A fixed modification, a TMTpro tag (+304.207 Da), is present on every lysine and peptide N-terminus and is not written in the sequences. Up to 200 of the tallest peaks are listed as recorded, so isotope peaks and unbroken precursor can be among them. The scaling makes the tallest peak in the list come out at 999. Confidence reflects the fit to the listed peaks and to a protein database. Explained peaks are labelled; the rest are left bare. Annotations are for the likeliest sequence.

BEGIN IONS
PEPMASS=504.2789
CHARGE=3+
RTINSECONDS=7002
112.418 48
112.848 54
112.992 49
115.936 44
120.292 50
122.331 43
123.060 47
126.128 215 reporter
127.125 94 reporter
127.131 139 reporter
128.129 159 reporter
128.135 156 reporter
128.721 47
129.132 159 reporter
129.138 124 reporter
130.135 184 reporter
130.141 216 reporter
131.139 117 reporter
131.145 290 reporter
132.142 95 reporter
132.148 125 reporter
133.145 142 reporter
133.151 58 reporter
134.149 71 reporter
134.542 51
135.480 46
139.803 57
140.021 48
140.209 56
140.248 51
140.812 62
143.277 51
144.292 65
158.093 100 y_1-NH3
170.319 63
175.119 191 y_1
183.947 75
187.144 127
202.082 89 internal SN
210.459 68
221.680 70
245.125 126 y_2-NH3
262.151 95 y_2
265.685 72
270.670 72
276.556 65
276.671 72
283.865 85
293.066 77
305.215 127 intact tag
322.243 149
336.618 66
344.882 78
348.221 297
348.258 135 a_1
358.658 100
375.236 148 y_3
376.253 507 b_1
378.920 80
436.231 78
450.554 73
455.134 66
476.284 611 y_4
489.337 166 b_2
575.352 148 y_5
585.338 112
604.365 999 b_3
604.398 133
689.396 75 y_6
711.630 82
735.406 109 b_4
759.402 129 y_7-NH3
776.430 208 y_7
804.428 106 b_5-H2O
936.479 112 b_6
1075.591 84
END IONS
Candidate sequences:
* AIDMSNVTLSR | very strong
Mods: only the fixed ones; Chemical formula: C57[13C]7H112N16[15N]2O21S; Monoisotopic mass: 1509.8146 Da; Precursor mass error: +0.2 ppm; Intensity explained: 68%; Cleavages seen: 10 of 10; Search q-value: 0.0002; Protein's organism: Mus musculus

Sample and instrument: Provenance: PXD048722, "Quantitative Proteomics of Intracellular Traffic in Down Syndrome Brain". Taxon: Mus musculus. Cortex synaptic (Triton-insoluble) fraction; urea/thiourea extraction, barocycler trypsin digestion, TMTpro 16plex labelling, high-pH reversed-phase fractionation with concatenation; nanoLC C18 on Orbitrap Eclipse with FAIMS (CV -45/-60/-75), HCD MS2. Experimental condition: strain: Ts65Dn x B6C3F1 offspring; material: cerebral cortex synaptic fraction; extract: Triton-insoluble synaptic fraction. Cleavage enzyme: trypsin.